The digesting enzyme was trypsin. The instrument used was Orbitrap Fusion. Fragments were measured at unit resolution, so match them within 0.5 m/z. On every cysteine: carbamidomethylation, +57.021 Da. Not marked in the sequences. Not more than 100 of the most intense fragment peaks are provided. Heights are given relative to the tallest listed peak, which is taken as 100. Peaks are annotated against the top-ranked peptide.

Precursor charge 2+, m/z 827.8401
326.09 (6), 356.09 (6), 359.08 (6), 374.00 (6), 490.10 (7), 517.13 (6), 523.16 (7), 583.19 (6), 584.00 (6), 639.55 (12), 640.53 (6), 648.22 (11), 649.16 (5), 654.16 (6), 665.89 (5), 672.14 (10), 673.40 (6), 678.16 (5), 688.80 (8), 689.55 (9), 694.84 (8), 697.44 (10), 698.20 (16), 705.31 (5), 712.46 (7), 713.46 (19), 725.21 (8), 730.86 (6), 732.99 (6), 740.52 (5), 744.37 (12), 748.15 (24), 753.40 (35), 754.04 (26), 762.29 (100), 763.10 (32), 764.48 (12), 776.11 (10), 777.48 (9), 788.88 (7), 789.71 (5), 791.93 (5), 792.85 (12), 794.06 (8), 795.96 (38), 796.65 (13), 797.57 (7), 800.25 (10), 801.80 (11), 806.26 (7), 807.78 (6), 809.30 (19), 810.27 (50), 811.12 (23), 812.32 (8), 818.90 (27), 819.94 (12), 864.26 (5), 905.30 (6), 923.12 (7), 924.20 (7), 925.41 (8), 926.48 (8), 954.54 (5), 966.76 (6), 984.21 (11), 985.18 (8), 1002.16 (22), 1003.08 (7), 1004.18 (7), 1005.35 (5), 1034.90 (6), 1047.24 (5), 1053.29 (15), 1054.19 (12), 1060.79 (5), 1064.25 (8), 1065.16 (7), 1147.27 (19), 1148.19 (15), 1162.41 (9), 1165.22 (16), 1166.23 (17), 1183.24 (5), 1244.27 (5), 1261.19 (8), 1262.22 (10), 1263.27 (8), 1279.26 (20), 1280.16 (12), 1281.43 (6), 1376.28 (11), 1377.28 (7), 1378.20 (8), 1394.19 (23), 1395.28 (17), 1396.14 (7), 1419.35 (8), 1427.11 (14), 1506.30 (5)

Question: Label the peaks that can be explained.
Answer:
y4	490.10
y6	809.30
y7	924.20
y8	1053.29
b8	1002.16
b9	1165.22
b10	1279.26
b11	1394.19
b12 2+	762.29
b8-H2O	984.21
b9-H2O	1147.27
b10-H2O	1261.19
b10-NH3	1262.22
b11-H2O	1376.28
b12-NH3	1506.30
parent-H2O 2+	818.90
b8 iso1	1003.08
y8 iso1	1054.19
b10-NH3 iso1	1263.27
b10 iso1	1280.16
b11 iso1	1395.28

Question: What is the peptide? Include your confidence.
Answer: EVDEEEDRYNDEL
Probability correct: 0.99